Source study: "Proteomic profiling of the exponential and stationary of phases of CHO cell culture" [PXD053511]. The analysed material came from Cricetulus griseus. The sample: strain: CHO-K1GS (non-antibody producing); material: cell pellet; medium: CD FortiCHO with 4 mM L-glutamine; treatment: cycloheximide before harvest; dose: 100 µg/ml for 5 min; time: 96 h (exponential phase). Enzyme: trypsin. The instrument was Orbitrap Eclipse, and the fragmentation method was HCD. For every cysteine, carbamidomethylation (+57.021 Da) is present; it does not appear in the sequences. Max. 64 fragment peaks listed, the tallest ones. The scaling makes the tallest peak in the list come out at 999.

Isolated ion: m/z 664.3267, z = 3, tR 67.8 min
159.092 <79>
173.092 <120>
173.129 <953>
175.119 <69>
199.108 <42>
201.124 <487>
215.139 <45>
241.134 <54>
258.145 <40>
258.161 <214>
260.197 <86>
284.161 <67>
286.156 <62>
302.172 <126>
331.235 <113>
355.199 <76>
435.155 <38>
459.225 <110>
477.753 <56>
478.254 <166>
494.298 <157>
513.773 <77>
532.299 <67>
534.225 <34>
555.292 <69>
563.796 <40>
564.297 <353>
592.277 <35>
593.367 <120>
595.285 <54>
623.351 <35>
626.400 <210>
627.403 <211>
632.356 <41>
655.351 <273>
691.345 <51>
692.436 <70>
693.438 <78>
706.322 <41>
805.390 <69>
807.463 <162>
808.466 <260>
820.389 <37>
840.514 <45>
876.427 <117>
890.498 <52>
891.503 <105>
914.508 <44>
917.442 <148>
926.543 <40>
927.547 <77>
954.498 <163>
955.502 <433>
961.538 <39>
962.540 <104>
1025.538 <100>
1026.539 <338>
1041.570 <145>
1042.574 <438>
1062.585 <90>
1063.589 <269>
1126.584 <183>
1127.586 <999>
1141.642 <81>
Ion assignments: 592.277 is y5 | 691.345 is y6 | 820.389 is y7 | 917.442 is y8 | 459.225 is y8++ | 706.322 is b5 | 805.390 is b6 | 876.427 is b7 | 258.145 is y2-NH3 | 258.161 is b2-H2O | 159.092 is Imm-W
Peptide candidates:
1. KFDEWVAPTPEVADMQK, probability 90%
Molecular formula: C90H135N21O28S
Theoretical neutral mass: 1989.9506 Da
Explained intensity: 10%
Observed mass: 1989.958 Da
Likely also present: TVTAM[Oxidation]DVVYALK, charge 2, m/z 663.85; its peaks: 201.124 is b2 | 260.197 is y2 | 302.172 is b3 | 331.235 is y3 | 494.298 is y4 | 593.367 is y5 | 692.436 is y6 | 807.463 is y7 | 954.498 is y8 | 1025.538 is y9 | 1126.584 is y10